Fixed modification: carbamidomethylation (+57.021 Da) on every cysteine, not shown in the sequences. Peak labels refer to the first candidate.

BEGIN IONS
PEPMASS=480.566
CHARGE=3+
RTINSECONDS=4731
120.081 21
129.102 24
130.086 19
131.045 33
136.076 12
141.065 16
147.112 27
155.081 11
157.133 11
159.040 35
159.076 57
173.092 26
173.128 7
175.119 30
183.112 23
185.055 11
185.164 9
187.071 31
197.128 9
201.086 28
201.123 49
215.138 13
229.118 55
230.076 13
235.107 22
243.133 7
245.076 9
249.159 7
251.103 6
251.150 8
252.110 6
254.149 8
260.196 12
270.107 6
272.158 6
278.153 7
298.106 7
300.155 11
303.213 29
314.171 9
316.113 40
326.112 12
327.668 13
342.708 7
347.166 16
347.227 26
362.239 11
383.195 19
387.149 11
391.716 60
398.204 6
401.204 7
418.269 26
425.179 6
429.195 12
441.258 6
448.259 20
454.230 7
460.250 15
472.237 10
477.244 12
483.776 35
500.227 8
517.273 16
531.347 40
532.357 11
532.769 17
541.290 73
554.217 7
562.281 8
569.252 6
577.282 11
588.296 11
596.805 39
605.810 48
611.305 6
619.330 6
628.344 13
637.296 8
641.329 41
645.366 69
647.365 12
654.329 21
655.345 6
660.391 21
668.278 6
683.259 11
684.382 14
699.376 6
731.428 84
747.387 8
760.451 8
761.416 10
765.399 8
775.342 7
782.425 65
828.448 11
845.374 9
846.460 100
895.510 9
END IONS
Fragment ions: y_1 (147.112) | y_2 (303.213) | y_5 (645.366) | y_6 (782.425) | y_6^2 (391.716) | y_7 (895.510) | y_7^2 (448.259) | y_8^2 (483.776) | y_9^2 (541.290) | y_10^2 (605.810) | y_11^2 (641.329) | b_1 (159.040) | b_2 (230.076) | y_1-H2O (129.102) | y_1-NH3 (130.086) | y_5-NH3 (628.344) | y_6-NH3 (765.399) | y_10-H2O^2 (596.805) | a_1 (131.045) | int DAL (300.155) | int AED (316.113) | int AEDA (387.149) | int EDAL (429.195)
Hits:
1. (+43.01)-DAEDALHNLDRK (0.99)
Mods: carbamylation on the N-terminus | Calculated mass: 1438.6801 Da | Backbone bonds with an ion: 9 of 11 | Protein: Serine/arginine-rich splicing factor 10 (SRSF10, O75494) | Residues: 63-74 | Protein's organism: Homo sapiens | Precursor neutral mass: 1438.676 Da | Stretches of unproven order: N8-D10

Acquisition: The biological material was derived from Homo sapiens. Sample details: run type: fraction series; strain: HEK293; material: cells; dose: 250 µg peptide; fraction: 02. Peptides were produced with trypsin as the protease. Fragmentation = HCD.